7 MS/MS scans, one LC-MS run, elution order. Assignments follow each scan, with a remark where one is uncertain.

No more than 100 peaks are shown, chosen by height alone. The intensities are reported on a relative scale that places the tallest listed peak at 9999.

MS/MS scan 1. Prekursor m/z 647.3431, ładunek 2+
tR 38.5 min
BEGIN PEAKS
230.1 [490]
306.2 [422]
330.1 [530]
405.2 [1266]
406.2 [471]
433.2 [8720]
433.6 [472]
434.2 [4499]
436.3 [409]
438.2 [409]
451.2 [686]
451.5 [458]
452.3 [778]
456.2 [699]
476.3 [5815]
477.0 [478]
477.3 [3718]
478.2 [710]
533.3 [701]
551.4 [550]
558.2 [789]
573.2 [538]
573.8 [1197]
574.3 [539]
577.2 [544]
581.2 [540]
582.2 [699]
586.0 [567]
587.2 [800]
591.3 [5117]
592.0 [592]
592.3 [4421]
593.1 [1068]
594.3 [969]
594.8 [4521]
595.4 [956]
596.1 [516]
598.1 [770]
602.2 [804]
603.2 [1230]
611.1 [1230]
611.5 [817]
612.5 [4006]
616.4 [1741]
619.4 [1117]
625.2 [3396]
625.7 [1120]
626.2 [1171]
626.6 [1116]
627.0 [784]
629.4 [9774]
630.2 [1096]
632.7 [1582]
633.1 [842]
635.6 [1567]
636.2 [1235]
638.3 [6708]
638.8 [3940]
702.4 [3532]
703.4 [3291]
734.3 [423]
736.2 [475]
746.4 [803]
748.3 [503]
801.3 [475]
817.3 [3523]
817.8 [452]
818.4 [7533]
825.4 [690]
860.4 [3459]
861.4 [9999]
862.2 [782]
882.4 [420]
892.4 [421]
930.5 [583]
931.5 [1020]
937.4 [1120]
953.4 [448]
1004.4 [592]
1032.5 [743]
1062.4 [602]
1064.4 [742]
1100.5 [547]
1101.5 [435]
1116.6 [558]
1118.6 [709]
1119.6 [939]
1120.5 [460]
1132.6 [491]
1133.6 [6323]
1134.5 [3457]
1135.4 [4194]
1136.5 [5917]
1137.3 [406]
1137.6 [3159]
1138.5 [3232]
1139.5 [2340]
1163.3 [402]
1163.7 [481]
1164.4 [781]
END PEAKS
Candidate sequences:
1. [TMTpro]-QPGDDITSR selected as M+1 - 0.99
Peak identities: [(476.3, "y4"), (591.3, "y5"), (860.4, "y8"), (433.2, "b1"), (587.2, "b3"), (702.4, "b4"), (817.3, "b5"), (930.5, "b6"), (1118.6, "b8"), (573.2, "y5-18"), (574.3, "y5-17"), (1100.5, "b8-18"), (405.2, "a1"), (638.8, "parent-17^2+")]

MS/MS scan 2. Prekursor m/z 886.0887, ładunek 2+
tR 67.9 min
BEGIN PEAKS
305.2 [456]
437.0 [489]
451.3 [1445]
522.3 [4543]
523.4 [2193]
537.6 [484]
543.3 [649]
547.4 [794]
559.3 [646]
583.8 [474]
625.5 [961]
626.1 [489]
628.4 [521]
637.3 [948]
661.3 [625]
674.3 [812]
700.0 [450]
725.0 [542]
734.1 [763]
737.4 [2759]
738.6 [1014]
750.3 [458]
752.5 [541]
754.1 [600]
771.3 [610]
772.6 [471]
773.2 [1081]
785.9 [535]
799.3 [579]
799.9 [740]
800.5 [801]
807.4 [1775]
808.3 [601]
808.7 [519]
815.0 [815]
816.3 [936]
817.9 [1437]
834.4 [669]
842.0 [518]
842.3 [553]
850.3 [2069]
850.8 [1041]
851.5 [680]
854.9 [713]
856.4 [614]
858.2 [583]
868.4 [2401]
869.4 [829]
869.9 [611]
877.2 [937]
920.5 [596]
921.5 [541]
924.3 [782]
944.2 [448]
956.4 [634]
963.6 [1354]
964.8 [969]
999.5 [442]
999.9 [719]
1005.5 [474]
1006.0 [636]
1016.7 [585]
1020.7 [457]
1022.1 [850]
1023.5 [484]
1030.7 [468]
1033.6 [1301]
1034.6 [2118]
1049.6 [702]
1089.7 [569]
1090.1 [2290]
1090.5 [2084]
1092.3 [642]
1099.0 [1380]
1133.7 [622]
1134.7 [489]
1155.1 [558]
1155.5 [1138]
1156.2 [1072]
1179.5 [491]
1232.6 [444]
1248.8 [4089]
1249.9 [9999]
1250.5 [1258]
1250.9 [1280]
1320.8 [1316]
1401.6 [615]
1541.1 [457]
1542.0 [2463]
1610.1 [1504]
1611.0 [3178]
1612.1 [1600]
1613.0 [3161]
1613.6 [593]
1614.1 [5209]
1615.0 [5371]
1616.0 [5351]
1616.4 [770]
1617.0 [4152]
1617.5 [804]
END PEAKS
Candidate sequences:
1. [TMTpro]-K[TMTpro]LLGLDAK[TMTpro] selected as M+1 - 0.90
Peak identities: [(451.3, "y1"), (522.3, "y2"), (637.3, "y3"), (750.3, "y4"), (807.4, "y5"), (920.5, "y6"), (1033.6, "y7"), (737.4, "b1"), (963.6, "b3"), (1020.7, "b4"), (1133.7, "b5"), (1248.8, "b6"), (1016.7, "y7-17"), (738.6, "b1 isotope"), (808.3, "y5 isotope"), (964.8, "b3 isotope"), (1134.7, "b5 isotope")]

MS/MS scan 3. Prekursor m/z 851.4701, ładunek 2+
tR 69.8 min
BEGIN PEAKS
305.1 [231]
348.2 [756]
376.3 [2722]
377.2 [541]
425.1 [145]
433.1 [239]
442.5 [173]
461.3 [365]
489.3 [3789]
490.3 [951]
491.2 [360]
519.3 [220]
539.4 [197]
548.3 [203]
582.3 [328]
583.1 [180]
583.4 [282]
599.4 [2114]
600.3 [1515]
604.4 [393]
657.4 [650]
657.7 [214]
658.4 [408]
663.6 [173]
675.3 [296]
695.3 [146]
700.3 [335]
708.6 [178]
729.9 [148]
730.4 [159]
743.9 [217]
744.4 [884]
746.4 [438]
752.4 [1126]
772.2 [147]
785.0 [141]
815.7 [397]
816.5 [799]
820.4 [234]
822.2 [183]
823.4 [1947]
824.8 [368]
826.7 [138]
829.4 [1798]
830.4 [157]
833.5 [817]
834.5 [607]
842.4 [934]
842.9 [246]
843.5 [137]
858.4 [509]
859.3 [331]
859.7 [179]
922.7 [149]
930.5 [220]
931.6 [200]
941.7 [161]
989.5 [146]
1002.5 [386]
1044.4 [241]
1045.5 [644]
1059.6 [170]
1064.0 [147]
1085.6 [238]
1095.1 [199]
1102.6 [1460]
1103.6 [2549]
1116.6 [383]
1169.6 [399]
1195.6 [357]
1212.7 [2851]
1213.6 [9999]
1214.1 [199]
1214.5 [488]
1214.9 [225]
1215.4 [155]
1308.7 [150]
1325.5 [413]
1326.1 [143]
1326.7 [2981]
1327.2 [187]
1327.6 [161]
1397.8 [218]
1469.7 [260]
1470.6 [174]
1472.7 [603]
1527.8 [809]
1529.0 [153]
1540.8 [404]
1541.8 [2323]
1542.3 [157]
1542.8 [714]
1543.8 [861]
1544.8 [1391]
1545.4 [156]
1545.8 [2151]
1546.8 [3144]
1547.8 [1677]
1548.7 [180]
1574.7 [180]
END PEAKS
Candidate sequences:
1. [TMTpro]-ALPAWSATPPTER selected as M+1 - 0.99
Peak identities: [(599.4, "y5"), (858.4, "y8"), (1212.7, "y11"), (376.3, "b1"), (489.3, "b2"), (657.4, "b4"), (930.5, "b6"), (1102.6, "b8"), (1397.8, "b11"), (582.3, "y5-17"), (1195.6, "y11-17"), (1085.6, "b8-17"), (348.2, "a1"), (461.3, "a2"), (377.2, "b1 isotope"), (490.3, "b2 isotope"), (859.3, "y8 isotope")]

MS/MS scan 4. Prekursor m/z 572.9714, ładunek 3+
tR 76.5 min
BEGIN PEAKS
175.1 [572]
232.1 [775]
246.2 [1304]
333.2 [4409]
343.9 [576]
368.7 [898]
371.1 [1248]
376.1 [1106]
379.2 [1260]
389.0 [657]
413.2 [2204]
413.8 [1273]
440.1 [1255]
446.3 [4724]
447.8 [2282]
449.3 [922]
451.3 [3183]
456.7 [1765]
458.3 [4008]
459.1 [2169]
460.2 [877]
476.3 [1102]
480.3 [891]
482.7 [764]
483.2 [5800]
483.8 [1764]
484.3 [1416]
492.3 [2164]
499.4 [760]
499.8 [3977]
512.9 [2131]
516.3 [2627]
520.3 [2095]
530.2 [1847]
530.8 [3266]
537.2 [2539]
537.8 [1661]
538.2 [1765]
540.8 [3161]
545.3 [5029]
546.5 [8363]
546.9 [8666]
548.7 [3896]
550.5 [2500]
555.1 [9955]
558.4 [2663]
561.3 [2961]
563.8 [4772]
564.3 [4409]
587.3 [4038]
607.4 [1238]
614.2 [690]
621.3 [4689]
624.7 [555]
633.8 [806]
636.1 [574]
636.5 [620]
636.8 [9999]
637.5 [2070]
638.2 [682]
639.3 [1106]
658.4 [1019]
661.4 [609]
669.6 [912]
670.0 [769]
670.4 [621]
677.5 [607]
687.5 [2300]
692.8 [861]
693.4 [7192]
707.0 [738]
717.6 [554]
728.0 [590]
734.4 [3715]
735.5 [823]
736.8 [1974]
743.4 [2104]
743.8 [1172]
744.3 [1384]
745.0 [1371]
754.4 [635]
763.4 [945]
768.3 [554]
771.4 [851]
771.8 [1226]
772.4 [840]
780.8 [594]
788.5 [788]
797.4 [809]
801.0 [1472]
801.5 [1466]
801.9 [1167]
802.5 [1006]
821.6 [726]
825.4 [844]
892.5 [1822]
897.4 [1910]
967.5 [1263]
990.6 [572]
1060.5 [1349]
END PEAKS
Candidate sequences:
1. [TMTpro]-SGGTFASALNQFGR - 0.90
Peak identities: [(175.1, "y1"), (232.1, "y2"), (379.2, "y3"), (621.3, "y5"), (734.4, "y6"), (892.5, "y8"), (449.3, "b2"), (607.4, "b4"), (754.4, "b5"), (825.4, "b6"), (456.7, "b7^2+"), (492.3, "b8^2+"), (548.7, "b9^2+"), (670.0, "b11^2+"), (743.4, "b12^2+"), (771.8, "b13^2+"), (483.2, "b8-18^2+"), (735.5, "y6 isotope")]

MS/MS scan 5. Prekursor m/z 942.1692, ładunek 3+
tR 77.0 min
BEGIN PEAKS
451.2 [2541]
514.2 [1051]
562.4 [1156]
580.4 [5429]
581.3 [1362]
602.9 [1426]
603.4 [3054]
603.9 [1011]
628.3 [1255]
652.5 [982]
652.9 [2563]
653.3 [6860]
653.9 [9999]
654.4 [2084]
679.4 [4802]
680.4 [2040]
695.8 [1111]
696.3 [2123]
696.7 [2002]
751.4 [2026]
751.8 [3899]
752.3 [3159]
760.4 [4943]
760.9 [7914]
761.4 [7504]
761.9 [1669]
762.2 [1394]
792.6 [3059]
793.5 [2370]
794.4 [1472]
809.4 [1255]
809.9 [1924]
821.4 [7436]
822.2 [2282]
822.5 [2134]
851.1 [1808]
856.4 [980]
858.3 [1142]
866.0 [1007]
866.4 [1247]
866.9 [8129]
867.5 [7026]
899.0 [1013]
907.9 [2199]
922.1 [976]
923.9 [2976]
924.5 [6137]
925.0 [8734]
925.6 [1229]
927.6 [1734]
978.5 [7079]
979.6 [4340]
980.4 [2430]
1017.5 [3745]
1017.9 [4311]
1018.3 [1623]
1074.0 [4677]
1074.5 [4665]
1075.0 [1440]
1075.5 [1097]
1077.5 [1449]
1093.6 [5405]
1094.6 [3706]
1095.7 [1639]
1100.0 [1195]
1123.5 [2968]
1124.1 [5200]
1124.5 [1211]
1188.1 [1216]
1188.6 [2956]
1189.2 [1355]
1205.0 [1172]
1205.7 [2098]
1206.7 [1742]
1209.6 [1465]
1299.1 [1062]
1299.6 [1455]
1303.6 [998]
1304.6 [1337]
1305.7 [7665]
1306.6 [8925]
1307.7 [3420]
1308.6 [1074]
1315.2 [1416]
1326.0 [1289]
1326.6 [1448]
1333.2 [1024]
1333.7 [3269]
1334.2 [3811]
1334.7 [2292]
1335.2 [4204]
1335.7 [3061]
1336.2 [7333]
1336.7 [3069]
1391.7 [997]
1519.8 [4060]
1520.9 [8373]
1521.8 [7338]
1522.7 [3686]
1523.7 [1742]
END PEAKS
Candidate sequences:
1. [TMTpro]-IRDC[Carbamidomethyl]LLEVSEPN[Deamidated]DGELVEK[TMTpro] - 0.85
Peak identities: [(451.2, "y1"), (580.4, "y2"), (679.4, "y3"), (792.6, "y4"), (978.5, "y6"), (1093.6, "y7"), (1305.7, "y9"), (653.3, "y9^2+"), (761.4, "y11^2+"), (602.9, "b7^2+"), (652.5, "b8^2+"), (695.8, "b9^2+"), (1519.8, "b10"), (760.9, "b10^2+"), (809.4, "b11^2+"), (866.9, "b12^2+"), (923.9, "b13^2+"), (1074.0, "b16^2+"), (562.4, "y2-18"), (751.4, "b10-18^2+"), (581.3, "y2 isotope"), (680.4, "y3 isotope"), (979.6, "y6 isotope"), (1094.6, "y7 isotope")]

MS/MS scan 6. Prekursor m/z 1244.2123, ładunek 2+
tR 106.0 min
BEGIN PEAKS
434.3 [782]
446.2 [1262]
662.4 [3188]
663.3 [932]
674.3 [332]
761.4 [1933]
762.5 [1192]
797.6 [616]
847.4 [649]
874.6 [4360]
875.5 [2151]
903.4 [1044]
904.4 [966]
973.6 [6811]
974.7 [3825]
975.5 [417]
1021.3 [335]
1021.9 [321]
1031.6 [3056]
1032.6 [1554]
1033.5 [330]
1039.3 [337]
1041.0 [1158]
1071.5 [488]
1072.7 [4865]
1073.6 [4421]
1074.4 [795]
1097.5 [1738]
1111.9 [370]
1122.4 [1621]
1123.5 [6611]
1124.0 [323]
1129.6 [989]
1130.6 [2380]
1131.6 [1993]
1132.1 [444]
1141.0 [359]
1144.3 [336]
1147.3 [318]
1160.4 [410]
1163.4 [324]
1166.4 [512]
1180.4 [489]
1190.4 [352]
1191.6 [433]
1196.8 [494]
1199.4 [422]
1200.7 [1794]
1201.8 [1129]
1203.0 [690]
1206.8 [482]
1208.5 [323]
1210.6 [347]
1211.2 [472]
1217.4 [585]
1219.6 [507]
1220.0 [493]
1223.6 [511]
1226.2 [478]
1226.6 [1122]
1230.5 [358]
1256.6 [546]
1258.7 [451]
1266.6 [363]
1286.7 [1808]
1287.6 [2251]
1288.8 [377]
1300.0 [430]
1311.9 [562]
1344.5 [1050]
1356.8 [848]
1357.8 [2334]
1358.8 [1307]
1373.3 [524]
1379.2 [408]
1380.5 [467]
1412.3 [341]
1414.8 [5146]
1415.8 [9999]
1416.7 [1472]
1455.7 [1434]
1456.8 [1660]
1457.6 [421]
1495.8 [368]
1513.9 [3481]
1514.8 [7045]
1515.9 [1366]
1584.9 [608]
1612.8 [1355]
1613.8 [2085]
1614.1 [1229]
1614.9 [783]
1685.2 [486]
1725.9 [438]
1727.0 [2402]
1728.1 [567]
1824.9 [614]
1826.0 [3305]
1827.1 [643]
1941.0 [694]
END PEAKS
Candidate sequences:
1. [TMTpro]-ELDVLVVGAGVVGAGTALDAVTR selected as M+1 - 0.99
Peak identities: [(446.2, "y4"), (674.3, "y6"), (903.4, "y9"), (1031.6, "y11"), (1130.6, "y12"), (1286.7, "y14"), (1357.8, "y15"), (1414.8, "y16"), (1513.9, "y17"), (1612.8, "y18"), (434.3, "b1"), (662.4, "b3"), (761.4, "b4"), (874.6, "b5"), (973.6, "b6"), (1072.7, "b7"), (1129.6, "b8"), (1200.7, "b9"), (1356.8, "b11"), (1495.8, "y17-18"), (663.3, "b3 isotope"), (762.5, "b4 isotope"), (875.5, "b5 isotope"), (1032.6, "y11 isotope"), (1131.6, "y12 isotope"), (1201.8, "b9 isotope"), (1358.8, "y15 isotope")]

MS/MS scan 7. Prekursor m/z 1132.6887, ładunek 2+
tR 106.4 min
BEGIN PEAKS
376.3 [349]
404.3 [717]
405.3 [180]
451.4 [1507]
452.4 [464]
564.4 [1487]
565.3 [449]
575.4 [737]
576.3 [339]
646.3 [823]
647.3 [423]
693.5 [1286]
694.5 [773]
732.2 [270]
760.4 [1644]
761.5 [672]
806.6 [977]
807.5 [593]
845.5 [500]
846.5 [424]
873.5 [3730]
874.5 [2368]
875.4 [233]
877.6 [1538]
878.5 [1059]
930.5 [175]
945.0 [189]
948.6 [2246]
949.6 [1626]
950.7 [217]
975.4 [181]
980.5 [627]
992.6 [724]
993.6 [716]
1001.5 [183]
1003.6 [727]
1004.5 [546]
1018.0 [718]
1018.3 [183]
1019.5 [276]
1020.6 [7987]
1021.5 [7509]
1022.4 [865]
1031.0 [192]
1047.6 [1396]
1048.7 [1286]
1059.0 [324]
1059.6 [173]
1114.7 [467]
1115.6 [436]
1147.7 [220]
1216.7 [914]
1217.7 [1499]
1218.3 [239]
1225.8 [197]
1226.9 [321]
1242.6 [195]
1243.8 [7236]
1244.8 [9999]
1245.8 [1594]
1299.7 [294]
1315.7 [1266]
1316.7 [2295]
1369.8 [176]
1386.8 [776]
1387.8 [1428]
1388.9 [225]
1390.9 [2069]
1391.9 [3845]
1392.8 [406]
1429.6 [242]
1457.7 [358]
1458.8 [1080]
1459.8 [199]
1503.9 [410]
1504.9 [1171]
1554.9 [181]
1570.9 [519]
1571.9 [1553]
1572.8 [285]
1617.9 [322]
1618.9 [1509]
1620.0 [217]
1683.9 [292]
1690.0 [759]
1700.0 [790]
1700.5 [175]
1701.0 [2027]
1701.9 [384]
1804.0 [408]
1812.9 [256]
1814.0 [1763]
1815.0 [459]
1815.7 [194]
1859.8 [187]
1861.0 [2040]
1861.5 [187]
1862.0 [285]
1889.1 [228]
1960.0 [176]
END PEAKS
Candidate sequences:
1. [TMTpro]-VGNAN[Deamidated]LFPVVAALELK[TMTpro] - 0.80
2. [TMTpro]-VGN[Deamidated]ANLFPVVAALELK[TMTpro] - 0.05
Peak identities (best match): [(451.4, "y1"), (564.4, "y2"), (693.5, "y3"), (806.6, "y4"), (877.6, "y5"), (948.6, "y6"), (1047.6, "y7"), (1243.8, "y9"), (1390.9, "y10"), (1503.9, "y11"), (1618.9, "y12"), (1690.0, "y13"), (845.5, "y13^2+"), (1804.0, "y14"), (1861.0, "y15"), (404.3, "b1"), (575.4, "b3"), (646.3, "b4"), (874.5, "b6"), (1217.7, "b9"), (1316.7, "b10"), (1387.8, "b11"), (1458.8, "b12"), (1571.9, "b13"), (1701.0, "b14"), (1814.0, "b15"), (1225.8, "y9-18"), (1003.6, "b7-18"), (1299.7, "b10-17"), (1369.8, "b11-18"), (1683.9, "b14-17"), (376.3, "a1"), (405.3, "b1 isotope"), (452.4, "y1 isotope"), (565.3, "y2 isotope"), (576.3, "b3 isotope"), (647.3, "b4 isotope"), (807.5, "y4 isotope"), (875.4, "b6 isotope"), (878.5, "y5 isotope"), (949.6, "y6 isotope"), (1388.9, "b11 isotope"), (1459.8, "b12 isotope"), (1572.8, "b13 isotope"), (1620.0, "y12 isotope"), (1701.9, "b14 isotope"), (1815.0, "b15 isotope")]

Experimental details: Organism of origin: Streptomyces formicae. Experimental condition: material: whole-cell biomass; medium: SFM agar; time: 5 days growth. Proteolytic enzyme: trypsin. The spectra come from Orbitrap Eclipse, and fragmentation was by CID. Fragment masses are of low resolution, good to about 0.5 m/z.